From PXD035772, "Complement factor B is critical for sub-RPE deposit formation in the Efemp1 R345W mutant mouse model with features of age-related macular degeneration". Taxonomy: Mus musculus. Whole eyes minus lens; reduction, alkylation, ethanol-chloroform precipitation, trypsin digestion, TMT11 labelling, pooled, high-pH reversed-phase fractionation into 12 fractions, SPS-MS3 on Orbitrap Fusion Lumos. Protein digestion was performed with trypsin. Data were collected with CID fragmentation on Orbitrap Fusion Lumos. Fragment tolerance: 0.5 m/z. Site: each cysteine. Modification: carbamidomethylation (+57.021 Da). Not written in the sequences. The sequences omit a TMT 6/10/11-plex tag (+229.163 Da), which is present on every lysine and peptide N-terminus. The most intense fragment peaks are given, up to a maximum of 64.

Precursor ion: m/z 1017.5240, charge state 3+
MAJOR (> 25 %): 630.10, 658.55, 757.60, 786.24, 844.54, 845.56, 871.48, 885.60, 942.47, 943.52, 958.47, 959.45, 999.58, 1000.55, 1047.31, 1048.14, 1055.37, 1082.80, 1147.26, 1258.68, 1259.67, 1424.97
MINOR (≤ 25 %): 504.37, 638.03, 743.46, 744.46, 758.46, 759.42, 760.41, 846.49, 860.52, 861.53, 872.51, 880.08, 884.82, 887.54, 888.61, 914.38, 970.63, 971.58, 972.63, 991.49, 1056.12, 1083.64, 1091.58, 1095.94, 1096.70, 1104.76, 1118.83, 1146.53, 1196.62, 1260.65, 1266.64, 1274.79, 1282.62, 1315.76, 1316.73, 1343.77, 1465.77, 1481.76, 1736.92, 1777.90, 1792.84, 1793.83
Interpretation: GNDGAVGAAGP[Oxidation]P[Oxidation]GPTGPTGPP[Oxidation]GFP[Oxidation]GAVGAK
Est. probability: 25%
Other candidates: GNDGAVGAAGPP[Oxidation]GP[Oxidation]TGPTGPP[Oxidation]GFP[Oxidation]GAVGAK (prob. 10%)
Observed mass: 3049.550 Da
Assignments (best match): y3+ 504.37 | y11++ 630.10 | y12++ 658.55 | b6+ 743.46 | y14++ 757.60 | y15++ 786.24 | y7+ 844.54 | y7+ M+1 845.56 | b8+ 871.48 | b9+ 942.47 | y8+ 991.49 | b10+ 999.58 | y21++ 1055.37 | y11+ 1258.68 | y11+ M+1 1259.67 | b13+ 1282.62 | y12+ 1315.76 | y28-H2O++ 1316.73 | b19+ 1792.84